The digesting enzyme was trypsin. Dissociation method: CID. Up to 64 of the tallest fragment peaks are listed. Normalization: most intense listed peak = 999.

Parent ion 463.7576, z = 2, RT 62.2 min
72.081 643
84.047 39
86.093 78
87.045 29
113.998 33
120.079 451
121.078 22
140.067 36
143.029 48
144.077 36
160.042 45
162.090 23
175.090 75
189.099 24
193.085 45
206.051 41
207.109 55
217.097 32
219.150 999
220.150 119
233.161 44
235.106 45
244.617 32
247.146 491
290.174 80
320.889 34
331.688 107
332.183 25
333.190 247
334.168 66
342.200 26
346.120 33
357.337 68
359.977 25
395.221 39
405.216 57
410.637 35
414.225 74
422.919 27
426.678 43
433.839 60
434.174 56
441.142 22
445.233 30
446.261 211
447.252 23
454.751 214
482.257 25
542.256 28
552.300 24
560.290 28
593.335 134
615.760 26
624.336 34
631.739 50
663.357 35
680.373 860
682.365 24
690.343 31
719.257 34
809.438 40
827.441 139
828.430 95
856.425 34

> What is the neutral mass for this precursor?
925.501 Da, found by subtracting 1.00728 from the m/z and multiplying the difference by 2.

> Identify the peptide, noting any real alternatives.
{"VFSFIGTR": 0.90}

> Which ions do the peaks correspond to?
72.08 V immonium | 86.09 L/I immonium | 120.08 F immonium | 217.10 FS-H2O internal | 219.15 a2 | 235.11 FS internal | 247.15 b2 | 331.69 y6-H2O 2+ | 332.18 y6-NH3 2+ | 333.19 y3 | 405.22 y7-H2O 2+ | 414.23 y7 2+ | 454.75 precursor-H2O 2+ | 593.34 y5 | 663.36 y6-NH3 | 680.37 y6 | 809.44 y7-H2O | 827.44 y7

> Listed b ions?
b2.

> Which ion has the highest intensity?
m/z 219.150 = a2; the first 2 residues (VF), charge 1+, minus CO.

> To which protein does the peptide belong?
Abhydrolase domain-containing 18 (HFX_1776, I3R5H1), residues 413 to 420 (not unique: other genes encoding it, 1).

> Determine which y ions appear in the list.
y3, y5, y6 and y7.